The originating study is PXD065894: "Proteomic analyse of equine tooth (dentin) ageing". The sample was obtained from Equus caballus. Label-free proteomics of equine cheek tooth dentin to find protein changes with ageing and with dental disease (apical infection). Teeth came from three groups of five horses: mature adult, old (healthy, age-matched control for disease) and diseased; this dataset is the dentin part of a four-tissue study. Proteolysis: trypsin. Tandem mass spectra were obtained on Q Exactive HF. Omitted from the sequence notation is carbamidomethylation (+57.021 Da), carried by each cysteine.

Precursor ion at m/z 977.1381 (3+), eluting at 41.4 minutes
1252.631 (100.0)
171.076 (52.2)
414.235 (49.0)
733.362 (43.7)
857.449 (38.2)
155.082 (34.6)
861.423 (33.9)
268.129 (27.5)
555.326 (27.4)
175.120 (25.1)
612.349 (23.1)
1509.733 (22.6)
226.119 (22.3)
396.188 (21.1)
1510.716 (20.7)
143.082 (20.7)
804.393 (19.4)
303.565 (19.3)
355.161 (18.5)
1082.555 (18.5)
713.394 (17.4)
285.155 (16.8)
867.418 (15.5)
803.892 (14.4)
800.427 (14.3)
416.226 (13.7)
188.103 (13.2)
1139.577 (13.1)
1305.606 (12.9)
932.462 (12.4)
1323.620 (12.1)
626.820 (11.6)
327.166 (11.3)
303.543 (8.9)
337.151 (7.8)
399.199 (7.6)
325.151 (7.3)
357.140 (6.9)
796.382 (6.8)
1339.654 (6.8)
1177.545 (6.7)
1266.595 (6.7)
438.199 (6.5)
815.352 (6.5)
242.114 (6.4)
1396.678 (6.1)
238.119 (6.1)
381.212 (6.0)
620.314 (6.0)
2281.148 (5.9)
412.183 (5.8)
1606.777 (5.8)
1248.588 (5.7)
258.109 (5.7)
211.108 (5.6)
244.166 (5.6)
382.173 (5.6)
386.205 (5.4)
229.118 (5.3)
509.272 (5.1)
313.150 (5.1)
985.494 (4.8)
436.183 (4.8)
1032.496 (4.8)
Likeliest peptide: GPTGSP[+15.9949]GTSGPP[+15.9949]GLAGPP[+15.9949]GSP[+15.9949]GPQGSTGPP[+15.9949]GIR (favoured)
Measured neutral mass: 2928.392 Da
Matched peaks:
- 143.082: int. P[+15.9949]G-CO
- 155.082: b2
- 171.076: int. P[+15.9949]G
- 175.120: y1
- 211.108: int. PP[+15.9949]
- 226.119: int. PQ
- 238.119: b3-H2O
- 242.114: int. SGP
- 258.109: int. GSP[+15.9949]
- 268.129: int. GPP[+15.9949]
- 285.155: a4
- 313.150: b4
- 325.151: int. GPP[+15.9949]G
- 355.161: int. SGPP[+15.9949]
- 381.212: int. PP[+15.9949]GL
- 382.173: b5-H2O
- 396.188: int. P[+15.9949]GPQ
- 509.272: int. PP[+15.9949]GLAG
- 555.326: y5
- 612.349: y6
- 626.820: y13²⁺
- 713.394: y7
- 800.427: y8
- 803.892: y17²⁺
- 804.393: y17²⁺ M+1
- 815.352: b10
- 857.449: y9
- 985.494: y10
- 1082.555: y11
- 1139.577: y12
- 1177.545: b14-H2O
- 1248.588: b15-H2O
- 1252.631: y13
- 1266.595: b15
- 1305.606: b16-H2O
- 1323.620: b16
- 1339.654: y14
- 1396.678: y15
- 1509.733: y16
- 1606.777: y17